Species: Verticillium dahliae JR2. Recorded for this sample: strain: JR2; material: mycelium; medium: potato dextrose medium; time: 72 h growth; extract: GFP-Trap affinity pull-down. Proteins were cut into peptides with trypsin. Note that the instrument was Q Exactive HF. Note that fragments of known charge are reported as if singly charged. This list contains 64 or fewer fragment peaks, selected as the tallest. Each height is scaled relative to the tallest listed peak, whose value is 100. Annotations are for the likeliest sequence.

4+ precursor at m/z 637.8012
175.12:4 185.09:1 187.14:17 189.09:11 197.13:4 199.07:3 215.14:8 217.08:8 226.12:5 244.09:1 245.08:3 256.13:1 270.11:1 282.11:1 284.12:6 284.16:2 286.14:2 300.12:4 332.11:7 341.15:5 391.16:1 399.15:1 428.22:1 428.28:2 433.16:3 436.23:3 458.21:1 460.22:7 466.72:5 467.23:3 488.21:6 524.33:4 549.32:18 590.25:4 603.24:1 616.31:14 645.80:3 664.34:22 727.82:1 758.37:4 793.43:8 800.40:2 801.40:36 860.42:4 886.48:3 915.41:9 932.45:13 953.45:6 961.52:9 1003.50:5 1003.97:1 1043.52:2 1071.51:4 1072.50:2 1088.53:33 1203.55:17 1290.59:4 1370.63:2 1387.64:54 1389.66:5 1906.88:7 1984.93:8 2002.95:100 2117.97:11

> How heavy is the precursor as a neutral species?
The m/z less the proton mass (1.00728), all multiplied by 4, is 2547.176 Da.

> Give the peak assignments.
175.12 y1; 185.09 internal-PS; 187.14 a2; 189.09 internal-TS; 197.13 b2-18; 199.07 internal-SE-18; 215.14 b2; 217.08 internal-SE; 244.09 internal-GEG; 245.08 internal-ED; 270.11 internal-DPG; 284.12 internal-PGE; 284.16 b3-18; 300.12 internal-PSN(deam); 332.11 internal-SED; 341.15 internal-PGEG; 391.16 internal-GEGF; 399.15 internal-EDPG; 433.16 internal-TSED; 436.23 y3; 458.21 y7-17^2+; 466.72 y7^2+; 488.21 internal-PGEGF; 549.32 y4; 616.31 internal-PGEGFK; 645.80 y11^2+; 664.34 y5; 758.37 y13^2+; 801.40 y6; 860.42 y15^2+; 915.41 y7-17; 932.45 y7; 953.45 y17^2+; 1071.51 y9-17; 1088.53 y9; 1203.55 y10; 1290.59 y11; 1370.63 y12-17; 1387.64 y12; 1984.93 y18-18; 2002.95 y18; 2117.97 y19

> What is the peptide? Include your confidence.
ITSEDPGEGFKPSN(deam)GVMHDLNFR
ID confidence: 0.99